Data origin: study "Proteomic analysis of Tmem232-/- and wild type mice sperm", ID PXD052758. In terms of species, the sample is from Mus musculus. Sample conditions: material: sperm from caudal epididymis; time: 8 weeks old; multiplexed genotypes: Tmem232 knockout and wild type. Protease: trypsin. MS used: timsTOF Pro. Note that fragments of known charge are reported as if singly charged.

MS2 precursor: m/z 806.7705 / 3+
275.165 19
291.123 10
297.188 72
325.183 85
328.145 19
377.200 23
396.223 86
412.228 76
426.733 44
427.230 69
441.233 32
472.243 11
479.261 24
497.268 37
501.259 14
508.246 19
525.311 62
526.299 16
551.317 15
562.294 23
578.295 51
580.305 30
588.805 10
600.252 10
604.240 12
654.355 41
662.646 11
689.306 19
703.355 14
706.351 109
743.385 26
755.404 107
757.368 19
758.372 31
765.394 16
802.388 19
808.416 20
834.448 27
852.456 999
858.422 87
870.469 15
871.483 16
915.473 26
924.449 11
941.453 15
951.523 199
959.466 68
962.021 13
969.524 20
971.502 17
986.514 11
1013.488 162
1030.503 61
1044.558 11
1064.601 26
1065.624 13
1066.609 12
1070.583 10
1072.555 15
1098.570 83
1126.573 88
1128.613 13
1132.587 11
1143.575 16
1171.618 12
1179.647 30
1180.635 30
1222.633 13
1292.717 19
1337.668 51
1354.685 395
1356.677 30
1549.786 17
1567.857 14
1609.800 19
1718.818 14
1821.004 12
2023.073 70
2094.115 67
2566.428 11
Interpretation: [Delta:H(2)C(2)]-AGGLATTGDKDILDIVPTEIHQK
ID confidence: 80%
Close rivals: none in contention
Measured neutral mass: 2417.290 Da
Annotation: 852.456 (y7), 1354.685 (b14), 951.523 (y8), 1013.488 (b11), 706.351 (int PTEIHQ), 755.404 (y6), 1126.573 (b12), 396.223 (b5), 325.183 (b4), 1098.570 (a12), 412.228 (y3), 2023.073 (y18), 2094.115 (y19), 525.311 (y4), 1337.668 (b14-NH3), 578.295 (int PTEIH), 426.733 (y7^2+), 654.355 (y5), 497.268 (b6), 441.233 (int PTEI), 1179.647 (y10), 580.305 (b7-H2O), 834.448 (y7-H2O), 1064.601 (y9), 479.261 (b6-H2O), 508.246 (int EIHQ), 1292.717 (y11), 1549.786 (b16-NH3), 1072.555 (b21^2+), 1222.633 (b13-NH3)